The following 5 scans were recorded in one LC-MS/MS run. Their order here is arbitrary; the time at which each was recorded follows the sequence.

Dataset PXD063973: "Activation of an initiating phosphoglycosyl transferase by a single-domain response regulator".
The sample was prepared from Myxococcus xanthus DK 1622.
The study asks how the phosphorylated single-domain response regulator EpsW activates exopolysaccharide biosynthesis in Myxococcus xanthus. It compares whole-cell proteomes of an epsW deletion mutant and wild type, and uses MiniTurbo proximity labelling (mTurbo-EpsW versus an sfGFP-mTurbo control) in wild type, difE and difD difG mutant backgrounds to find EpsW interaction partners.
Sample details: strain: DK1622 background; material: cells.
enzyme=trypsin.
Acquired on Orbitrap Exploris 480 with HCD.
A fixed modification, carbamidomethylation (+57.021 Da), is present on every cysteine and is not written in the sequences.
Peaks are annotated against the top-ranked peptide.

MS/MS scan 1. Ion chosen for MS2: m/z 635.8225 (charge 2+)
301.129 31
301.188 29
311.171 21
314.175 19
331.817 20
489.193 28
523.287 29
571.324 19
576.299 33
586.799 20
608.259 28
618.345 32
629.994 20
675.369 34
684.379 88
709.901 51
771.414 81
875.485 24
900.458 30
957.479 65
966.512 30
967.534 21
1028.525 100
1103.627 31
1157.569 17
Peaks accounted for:
y(7): 684.379
y(8): 771.414
y(9): 900.458
y(10): 957.479
y(11): 1028.525
y(12): 1157.569
b(3): 314.175
Rank 1: LEAGESPAQAAAR (prob. 99%)
tR = 12.5 min

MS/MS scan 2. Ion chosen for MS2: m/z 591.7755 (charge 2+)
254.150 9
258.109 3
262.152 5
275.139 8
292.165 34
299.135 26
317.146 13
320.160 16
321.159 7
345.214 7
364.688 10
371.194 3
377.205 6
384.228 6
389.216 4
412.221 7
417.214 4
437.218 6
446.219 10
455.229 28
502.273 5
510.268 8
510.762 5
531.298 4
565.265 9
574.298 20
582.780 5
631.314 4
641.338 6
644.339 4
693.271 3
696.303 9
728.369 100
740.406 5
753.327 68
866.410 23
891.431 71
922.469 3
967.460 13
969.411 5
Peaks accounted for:
y(3): 377.205
y(5): 565.265
y(6): 696.303
y(7): 753.327
y(8): 866.410
y(9): 967.460
b(4): 317.146
b(4)-H2O: 299.135
b(5)-H2O: 412.221
Rank 1: SGATIGMGMTEK (prob. 99%)
tR = 17.8 min

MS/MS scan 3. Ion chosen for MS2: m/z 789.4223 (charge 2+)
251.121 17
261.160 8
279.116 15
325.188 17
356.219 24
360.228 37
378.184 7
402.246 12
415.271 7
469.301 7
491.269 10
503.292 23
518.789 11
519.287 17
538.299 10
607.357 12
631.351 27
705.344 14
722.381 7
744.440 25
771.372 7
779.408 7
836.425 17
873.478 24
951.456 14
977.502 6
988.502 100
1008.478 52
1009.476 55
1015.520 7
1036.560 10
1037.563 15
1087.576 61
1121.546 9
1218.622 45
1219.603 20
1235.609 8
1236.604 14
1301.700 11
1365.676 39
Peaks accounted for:
y(4): 402.246
y(5): 503.292
y(6): 631.351
y(7): 744.440
y(8): 873.478
y(9): 988.502
y(10): 1087.576
y(11): 1218.622
y(12): 1365.676
b(3): 360.228
b(4): 491.269
int FM-CO: 251.121
int LF: 261.160
int FM: 279.116
int FMV: 378.184
Rank 1: VLFMVDEIQTGLGR (prob. 99%)
tR = 35.1 min

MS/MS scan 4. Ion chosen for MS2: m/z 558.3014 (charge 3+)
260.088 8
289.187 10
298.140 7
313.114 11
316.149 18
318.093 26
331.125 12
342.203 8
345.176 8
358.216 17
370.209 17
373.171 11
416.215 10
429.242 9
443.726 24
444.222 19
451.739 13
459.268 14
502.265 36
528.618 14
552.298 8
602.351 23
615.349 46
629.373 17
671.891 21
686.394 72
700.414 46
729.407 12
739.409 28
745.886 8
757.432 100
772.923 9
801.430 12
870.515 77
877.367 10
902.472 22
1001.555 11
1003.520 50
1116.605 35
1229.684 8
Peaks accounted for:
y(3): 289.187
y(6): 602.351
y(7): 739.409
y(7)++: 370.209
y(8): 902.472
y(8)++: 451.739
y(9): 1003.520
y(9)++: 502.265
y(10): 1116.605
y(11): 1229.684
y(11)++: 615.349
y(12)++: 671.891
y(13)++: 729.407
y(14)++: 772.923
y(15)++: 801.430
b(4): 331.125
b(4)-H2O: 313.114
prec-H2O+++: 552.298
int GSD: 260.088
int SDL-H2O: 298.140
int SDL: 316.149
int DLI: 342.203
int GSDL: 373.171
Rank 1: AGSDLIITYHALEAAK (prob. 99%)
tR = 26.8 min

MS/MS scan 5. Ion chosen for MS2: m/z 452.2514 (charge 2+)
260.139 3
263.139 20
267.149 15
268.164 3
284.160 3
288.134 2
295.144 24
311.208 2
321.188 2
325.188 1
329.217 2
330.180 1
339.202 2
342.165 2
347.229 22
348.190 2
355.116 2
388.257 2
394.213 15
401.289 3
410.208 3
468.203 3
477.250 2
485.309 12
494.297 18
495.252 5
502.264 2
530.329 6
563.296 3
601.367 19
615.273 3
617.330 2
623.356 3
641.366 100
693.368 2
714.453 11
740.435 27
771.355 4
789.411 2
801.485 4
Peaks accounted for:
y(3): 347.229
y(4): 494.297
y(5): 641.366
y(5)++: 321.188
y(6): 740.435
b(2): 263.139
b(3): 410.208
y(3)-H2O: 329.217
y(5)-H2O: 623.356
int FF-CO: 267.149
int FF: 295.144
int FVT-H2O: 330.180
int FVT: 348.190
int VFF: 394.213
Rank 1: YVFFVTK (prob. 99%)
Likely also present: TSLAELIR, charge 2, m/z 451.77; its peaks: y(3) 401.289, y(4) 530.329, y(5) 601.367, y(6) 714.453, y(7) 801.485
tR = 26.8 min